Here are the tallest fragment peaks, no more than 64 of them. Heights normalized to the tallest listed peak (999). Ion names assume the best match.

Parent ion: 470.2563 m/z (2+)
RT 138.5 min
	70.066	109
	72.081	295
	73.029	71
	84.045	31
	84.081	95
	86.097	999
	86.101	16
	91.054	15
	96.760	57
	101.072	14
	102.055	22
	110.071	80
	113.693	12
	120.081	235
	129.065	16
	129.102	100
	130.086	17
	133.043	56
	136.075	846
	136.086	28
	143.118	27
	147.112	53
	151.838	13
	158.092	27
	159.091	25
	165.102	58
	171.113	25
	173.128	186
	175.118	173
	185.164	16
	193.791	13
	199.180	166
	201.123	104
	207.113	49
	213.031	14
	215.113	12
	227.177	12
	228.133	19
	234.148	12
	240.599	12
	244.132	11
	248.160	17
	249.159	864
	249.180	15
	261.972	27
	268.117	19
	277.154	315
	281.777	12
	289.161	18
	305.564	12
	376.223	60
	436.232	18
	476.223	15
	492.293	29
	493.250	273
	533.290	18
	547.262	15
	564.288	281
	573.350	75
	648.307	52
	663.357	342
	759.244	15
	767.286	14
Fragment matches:
mz,ion
86.097,immonium L/I
249.159,a2
136.075,immonium Y
663.357,y7
277.154,b2
72.081,immonium V
564.288,y6
493.250,y5
120.081,immonium F
175.118,y1
376.223,b3
158.092,y1-NH3
143.118,VA-CO internal
171.113,VA internal
228.133,VAG internal
436.232,y4
289.161,y3
129.065,AG internal
476.223,y5-NH3
547.262,y6-NH3
101.072,AG-CO internal
215.113,y2-NH3
Putative IDs: {"YIVAGFGGR": 0.99}
Modified residues: none
Molecular formula: C44H66N12O11
Share of listed intensity explained: 74%
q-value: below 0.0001
Protein match: IgGFc-binding protein N-terminal domain-containing protein (TRIADDRAFT_54093, B3RR32)
Location: 257-265
Measured neutral mass: 938.498 Da
Order not fixed by the main ion series: Y1-I2

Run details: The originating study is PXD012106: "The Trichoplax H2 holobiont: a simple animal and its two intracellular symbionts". Organism of origin: Trichoplax sp. H2. Recorded for this sample: material: whole animals. Cleaved with trypsin. Note that the data were acquired on Q Exactive with HCD fragmentation.